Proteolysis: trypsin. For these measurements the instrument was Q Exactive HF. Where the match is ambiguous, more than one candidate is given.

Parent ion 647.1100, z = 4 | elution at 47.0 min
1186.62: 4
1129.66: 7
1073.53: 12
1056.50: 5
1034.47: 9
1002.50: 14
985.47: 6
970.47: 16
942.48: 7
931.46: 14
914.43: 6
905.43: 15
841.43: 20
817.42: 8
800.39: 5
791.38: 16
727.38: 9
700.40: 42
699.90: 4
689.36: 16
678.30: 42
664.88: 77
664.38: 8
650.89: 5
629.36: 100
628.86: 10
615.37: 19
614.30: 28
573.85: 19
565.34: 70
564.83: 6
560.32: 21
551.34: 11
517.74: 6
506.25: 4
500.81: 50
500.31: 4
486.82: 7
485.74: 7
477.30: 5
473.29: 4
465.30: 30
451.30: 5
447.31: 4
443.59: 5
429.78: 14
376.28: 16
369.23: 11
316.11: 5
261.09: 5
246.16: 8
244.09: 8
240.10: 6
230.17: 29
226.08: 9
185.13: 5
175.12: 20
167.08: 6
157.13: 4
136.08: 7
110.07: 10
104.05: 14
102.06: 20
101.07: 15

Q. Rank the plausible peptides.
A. {"(tmt)-AK(tmt)AEAAEQAALAANQESNIAR": "very high"}

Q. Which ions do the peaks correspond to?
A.
mz,ion
101.07,imm(Q)
102.06,imm(E)
157.13,int. AL-CO
175.12,y1
185.13,int. AL
230.17,whole tag
246.16,y2
429.78,b4++
465.30,b5++
473.29,y4
500.81,b6++
560.32,y5
565.34,b7++
629.36,b8++
664.88,b9++
689.36,y6
700.40,b10++
800.39,y7-NH3
817.42,y7
914.43,y8-NH3
931.46,y8
985.47,y9-NH3
1002.50,y9
1056.50,y10-NH3
1073.53,y10
1129.66,b7
1186.62,y11

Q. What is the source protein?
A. Junctophilin-2 (Jph2, Q9ET78), residues 390 to 410.

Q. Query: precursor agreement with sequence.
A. The m/z calculates to 647.1066, so the error is +5.2 ppm.

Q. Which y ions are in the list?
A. y1, y2, y4, y5, y6, y7, y8, y9, y10 and y11.